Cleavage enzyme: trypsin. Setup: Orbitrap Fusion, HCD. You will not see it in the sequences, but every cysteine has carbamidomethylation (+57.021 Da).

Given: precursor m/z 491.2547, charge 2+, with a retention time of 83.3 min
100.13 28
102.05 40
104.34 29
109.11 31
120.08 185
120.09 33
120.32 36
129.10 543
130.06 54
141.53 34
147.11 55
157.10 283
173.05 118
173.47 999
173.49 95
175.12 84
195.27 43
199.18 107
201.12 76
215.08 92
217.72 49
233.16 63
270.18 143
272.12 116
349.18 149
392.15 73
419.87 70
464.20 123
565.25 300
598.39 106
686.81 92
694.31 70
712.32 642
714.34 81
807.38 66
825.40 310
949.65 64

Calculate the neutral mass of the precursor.
980.495 Da, from (m/z − 1.00728) × 2.

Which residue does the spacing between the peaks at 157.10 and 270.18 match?
Observed difference: 113.08. Matching residue: leucine or isoleucine (L/I). Residue mass: 113.08.

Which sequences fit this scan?
[Carbamyl]-IIFTDSSR
Match confidence: probable

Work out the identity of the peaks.
120.08 (immonium F), 129.10 (a(1)), 157.10 (b(1)), 175.12 (y(1)), 270.18 (b(2)), 349.18 (y(3)), 464.20 (y(4)), 565.25 (y(5)), 694.31 (y(6)-H2O), 712.32 (y(6)), 807.38 (b(7)), 825.40 (y(7))

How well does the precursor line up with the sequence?
Referenced to the computed m/z of 491.2536, the error is +2.2 ppm.

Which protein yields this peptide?
Phosphoglucomutase 5 (ROHU_026254, A0A498MBC1), residues 496 to 503; number of other genes with the same peptide: 1.